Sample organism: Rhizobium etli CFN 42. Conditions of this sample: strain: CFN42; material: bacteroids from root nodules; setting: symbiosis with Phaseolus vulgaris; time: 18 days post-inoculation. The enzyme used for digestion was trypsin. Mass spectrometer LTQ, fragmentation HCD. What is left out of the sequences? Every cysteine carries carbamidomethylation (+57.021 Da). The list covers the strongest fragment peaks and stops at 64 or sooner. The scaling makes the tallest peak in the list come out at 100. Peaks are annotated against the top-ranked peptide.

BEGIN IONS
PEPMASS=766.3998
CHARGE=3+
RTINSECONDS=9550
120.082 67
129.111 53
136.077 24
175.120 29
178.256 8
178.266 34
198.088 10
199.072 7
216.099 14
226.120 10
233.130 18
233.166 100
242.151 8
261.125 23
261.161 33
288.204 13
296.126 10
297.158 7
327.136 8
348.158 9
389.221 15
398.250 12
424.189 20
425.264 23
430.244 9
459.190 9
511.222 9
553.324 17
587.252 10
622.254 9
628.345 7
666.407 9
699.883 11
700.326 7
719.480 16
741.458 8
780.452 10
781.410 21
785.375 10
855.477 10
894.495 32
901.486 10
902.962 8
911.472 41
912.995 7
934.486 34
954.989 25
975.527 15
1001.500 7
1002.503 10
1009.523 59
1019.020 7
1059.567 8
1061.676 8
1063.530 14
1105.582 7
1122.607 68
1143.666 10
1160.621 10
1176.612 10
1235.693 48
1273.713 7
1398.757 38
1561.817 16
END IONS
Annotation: {"y1": 175.12, "y2": 288.20, "y3": 425.26, "y4": 553.32, "y5": 666.41, "y6": 780.45, "y7": 894.50, "y8": 1009.52, "y9": 1122.61, "y10": 1235.69, "y11": 1398.76, "y11++": 699.88, "y12": 1561.82, "y12++": 781.41, "y14++": 911.47, "y15++": 954.99, "y16++": 1019.02, "b2": 261.16, "b3": 389.22, "y9-NH3": 1105.58, "y14-NH3++": 902.96, "a2": 233.17, "internal QS-H2O": 198.09, "internal QS": 216.10, "internal PY-CO": 233.13, "internal LQ": 242.15, "internal PY": 261.13, "internal YY": 327.14, "internal SPY": 348.16, "internal PYY": 424.19, "internal SPYY": 511.22, "internal PYYY": 587.25, "imm(F)": 120.08, "imm(Y)": 136.08}
Candidate sequences:
* FLQSPYYYLLDNNLQHIR (prob. 99%)
Mass error: +5.9 ppm
Matched intensity: 69%
Bond coverage: 15 of 17
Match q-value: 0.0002
Observed mass: 2296.178 Da
Order not fixed by the main ion series: F1-L2, P5-Y6